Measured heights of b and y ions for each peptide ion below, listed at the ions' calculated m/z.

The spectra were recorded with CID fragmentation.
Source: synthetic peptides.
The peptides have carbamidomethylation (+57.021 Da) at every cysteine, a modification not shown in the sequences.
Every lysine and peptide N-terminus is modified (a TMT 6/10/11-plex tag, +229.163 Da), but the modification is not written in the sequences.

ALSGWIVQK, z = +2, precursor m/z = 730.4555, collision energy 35
301.207, 470 b1
358.747, 20 y4^2
376.276, 640 y1
414.291, 540 b2
480.297, 10 y6^2
501.323, 470 b3
504.334, 680 y2
558.345, 380 b4
603.403, 1000 y3
744.424, 640 b5
857.508, 850 b6
902.566, 280 y5
956.577, 660 b7
959.588, 600 y6
1046.620, 860 y7
1084.635, 390 b8
1159.704, 430 y8

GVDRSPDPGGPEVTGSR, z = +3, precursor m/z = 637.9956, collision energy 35
373.196, 20 y7^2
430.217, 20 y9^2
478.743, 1000 y10^2
501.287, 40 b3
519.289, 20 y5
697.349, 20 b12^2
706.350, 10 y14^2
802.405, 10 y8
956.500, 360 b7

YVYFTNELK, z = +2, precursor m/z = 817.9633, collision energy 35
376.276, 280 y1
393.234, 510 b1
489.360, 360 y2
490.784, 20 y6^2
492.302, 550 b2
618.402, 130 y3
655.365, 510 b3
732.445, 270 y4
802.434, 340 b4
833.493, 430 y5
903.481, 190 b5
980.561, 630 y6
1017.524, 120 b6
1143.625, 1000 y7
1146.567, 470 b7
1242.693, 540 y8
1259.651, 270 b8

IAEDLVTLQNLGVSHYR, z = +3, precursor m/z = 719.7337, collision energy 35
281.640, 10 y4^2
331.174, 20 y5^2
338.182, 150 y2
343.254, 110 b1
359.685, 40 y6^2
414.291, 40 b2
473.249, 20 y8^2
537.278, 20 y9^2
543.334, 90 b3
562.273, 890 y4
593.820, 160 y10^2
644.344, 240 y11^2
658.361, 480 b4
661.342, 280 y5
693.878, 70 y12^2
750.420, 100 y13^2
771.445, 740 b5
807.934, 20 y14^2
831.447, 350 y7
870.513, 1000 b6
872.455, 80 y15^2
907.973, 90 y16^2
910.509, 150 b15^2
945.490, 570 y8
971.561, 460 b7
992.041, 180 b16^2
1073.549, 390 y9
1084.645, 210 b8
1186.633, 110 y10
1212.704, 120 b9
1287.680, 100 y11
1326.747, 40 b10
1439.831, 20 b11

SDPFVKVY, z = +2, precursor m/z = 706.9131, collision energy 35
317.202, 60 b1
432.229, 930 b2
566.842, 270 b6^2
616.376, 430 b7^2
638.407, 90 y3
676.350, 40 b4
737.476, 50 y4
775.419, 50 b5
884.544, 20 y5
981.597, 1000 y6
1096.624, 40 y7

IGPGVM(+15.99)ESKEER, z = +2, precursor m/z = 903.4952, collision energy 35
304.162, 400 y2
343.254, 760 b1
400.276, 360 b2
433.204, 60 y3
497.328, 10 b3
554.350, 120 b4
577.290, 10 y7^2
626.824, 220 y8^2
653.418, 330 b5
655.335, 60 y9^2
687.397, 50 b9^2
703.861, 230 y10^2
732.372, 630 y11^2
751.918, 70 b10^2
790.462, 120 y4
800.454, 110 b6
816.439, 280 b11^2
877.494, 1000 y5
929.496, 370 b7
1006.537, 170 y6
1016.528, 50 b8
1153.572, 210 y7
1252.641, 50 y8
1309.662, 70 y9
1373.786, 60 b9
1406.715, 420 y10
1463.736, 970 y11
1502.829, 410 b10
1631.871, 440 b11